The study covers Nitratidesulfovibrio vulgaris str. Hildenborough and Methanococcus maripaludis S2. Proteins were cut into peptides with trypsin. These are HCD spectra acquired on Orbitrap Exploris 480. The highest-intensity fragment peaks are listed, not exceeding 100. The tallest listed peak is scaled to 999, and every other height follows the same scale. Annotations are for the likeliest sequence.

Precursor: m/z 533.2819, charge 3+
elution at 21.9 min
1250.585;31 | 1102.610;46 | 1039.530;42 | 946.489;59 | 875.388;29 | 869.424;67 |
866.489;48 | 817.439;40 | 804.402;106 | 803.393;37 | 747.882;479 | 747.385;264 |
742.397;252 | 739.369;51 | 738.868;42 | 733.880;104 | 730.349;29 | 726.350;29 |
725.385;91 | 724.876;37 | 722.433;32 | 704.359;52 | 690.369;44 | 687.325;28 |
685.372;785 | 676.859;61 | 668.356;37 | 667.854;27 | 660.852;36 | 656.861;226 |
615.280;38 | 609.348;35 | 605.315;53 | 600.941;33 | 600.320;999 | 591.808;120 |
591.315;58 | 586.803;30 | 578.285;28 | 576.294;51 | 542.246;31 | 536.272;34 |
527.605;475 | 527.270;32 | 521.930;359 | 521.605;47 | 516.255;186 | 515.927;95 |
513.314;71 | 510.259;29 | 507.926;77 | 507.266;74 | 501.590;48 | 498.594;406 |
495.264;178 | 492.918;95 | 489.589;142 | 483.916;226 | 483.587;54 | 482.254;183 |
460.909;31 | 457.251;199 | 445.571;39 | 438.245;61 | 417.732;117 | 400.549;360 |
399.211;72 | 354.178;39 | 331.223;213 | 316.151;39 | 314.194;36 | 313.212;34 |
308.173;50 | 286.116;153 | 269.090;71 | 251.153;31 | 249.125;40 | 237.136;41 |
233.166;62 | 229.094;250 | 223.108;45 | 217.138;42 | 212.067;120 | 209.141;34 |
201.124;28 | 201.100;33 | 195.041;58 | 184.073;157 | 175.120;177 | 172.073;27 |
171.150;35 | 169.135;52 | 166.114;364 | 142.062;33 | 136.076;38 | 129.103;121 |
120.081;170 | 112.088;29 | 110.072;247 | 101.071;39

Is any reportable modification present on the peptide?
Modifications to report: none.

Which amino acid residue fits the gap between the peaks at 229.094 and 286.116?
For a gap of 57.022, the match is glycine (G), with residue mass 57.021.

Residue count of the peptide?
Peptide length = 13 residues.

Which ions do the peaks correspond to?
y(1) 175.120
y(2) 331.223
y(2) 2+ 166.114
y(6) 2+ 417.732
y(7) 2+ 482.254
y(9) 2+ 600.320
y(10) 2+ 656.861
y(10) 3+ 438.245
y(11) 2+ 685.372
y(11) 3+ 457.251
y(12) 2+ 742.397
y(12) 3+ 495.264
b(2) 229.094
b(3) 286.116
y(2)-H2O 313.212
y(2)-NH3 314.194
y(4)-NH3 576.294
y(6)-NH3 817.439
y(9)-H2O 2+ 591.315
y(9)-NH3 2+ 591.808
y(11)-NH3 2+ 676.859
y(12)-NH3 2+ 733.880
b(2)-NH3 212.067
b(3)-NH3 269.090
b(11)-NH3 1250.585
a(2) 201.100
p-NH3 3+ 527.605
int(NG) 172.073
int(HV-CO) 209.141
int(HV) 237.136
int(LH) 251.153
int(GLH) 308.173
imm. Q 101.071
imm. H 110.072
imm. R-NH3 112.088
imm. F 120.081

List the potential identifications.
{"NNGLHVELQFDRR": "near certain"}